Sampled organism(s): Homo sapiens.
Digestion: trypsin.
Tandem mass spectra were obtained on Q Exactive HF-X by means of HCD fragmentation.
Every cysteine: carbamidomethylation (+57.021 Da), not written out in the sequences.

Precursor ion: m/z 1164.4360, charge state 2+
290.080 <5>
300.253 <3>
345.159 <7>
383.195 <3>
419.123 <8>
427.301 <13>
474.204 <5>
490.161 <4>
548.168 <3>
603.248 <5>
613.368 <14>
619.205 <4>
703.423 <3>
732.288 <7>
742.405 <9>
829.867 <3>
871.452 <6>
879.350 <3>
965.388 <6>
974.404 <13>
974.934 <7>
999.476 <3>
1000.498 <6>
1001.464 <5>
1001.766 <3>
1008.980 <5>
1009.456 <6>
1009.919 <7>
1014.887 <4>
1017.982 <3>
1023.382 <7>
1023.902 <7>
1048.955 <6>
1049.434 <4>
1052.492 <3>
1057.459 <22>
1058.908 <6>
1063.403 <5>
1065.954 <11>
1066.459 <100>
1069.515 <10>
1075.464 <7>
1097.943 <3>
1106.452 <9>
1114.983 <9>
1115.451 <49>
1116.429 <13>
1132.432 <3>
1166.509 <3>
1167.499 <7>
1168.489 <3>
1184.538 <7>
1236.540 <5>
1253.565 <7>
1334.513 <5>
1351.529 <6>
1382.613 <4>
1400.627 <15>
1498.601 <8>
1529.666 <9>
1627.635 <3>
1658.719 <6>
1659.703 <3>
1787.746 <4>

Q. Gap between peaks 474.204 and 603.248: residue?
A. It works out to 129.044, which fits glutamate (E) (residue mass 129.043).

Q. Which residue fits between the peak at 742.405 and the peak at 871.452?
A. Subtraction gives 129.047, which matches the residue mass of glutamate (E) (129.043).

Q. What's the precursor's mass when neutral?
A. 2326.857 Da, the result of (m/z minus 1.00728) times 2.

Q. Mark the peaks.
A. {"y4": 427.30, "y6 +GE": 613.37, "y7 +E": 742.41, "y8 +E": 871.45, "y9 +E": 1000.50, "y10 +S[+79.9663]": 1167.50, "b3 +IAC": 345.16, "b4 +E": 474.20, "b5 +E": 603.25, "b6 +E": 732.29, "b7 +F": 879.35, "y10-H3PO4": 1069.52, "y11-H3PO4": 1184.54, "y12-H3PO4": 1351.53, "y13-H3PO4": 1498.60, "y14-H3PO4": 1627.64, "y17-H3PO4++": 1023.38, "y18-H3PO4++": 1058.91, "b9-H3PO4": 1063.40, "precursor-H3PO4++": 1115.45, "internal CEE": 419.12, "internal ACEE": 490.16, "internal CEEE": 548.17}

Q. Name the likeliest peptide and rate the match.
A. IACEEEFS[+79.9663]DS[+79.9663]EEEGEGGR[+6.0201]K[+4.0251]
Certainty: 0.99